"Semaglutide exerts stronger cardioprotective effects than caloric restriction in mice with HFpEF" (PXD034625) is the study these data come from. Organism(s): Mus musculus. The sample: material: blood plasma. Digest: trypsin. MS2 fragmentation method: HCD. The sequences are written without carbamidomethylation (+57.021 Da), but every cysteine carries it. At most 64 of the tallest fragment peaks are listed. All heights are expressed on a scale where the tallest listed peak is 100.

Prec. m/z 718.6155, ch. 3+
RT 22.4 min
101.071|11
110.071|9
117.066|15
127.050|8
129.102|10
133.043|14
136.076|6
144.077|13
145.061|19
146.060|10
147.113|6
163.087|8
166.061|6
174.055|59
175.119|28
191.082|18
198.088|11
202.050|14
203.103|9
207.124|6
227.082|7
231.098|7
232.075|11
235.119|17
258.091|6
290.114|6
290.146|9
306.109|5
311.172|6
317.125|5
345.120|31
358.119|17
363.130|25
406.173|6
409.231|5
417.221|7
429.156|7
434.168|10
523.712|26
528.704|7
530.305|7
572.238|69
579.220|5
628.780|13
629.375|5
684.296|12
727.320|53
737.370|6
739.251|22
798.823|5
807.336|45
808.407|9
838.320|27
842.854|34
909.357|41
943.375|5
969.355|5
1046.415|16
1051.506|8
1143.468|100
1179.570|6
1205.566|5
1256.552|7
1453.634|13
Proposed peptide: not identified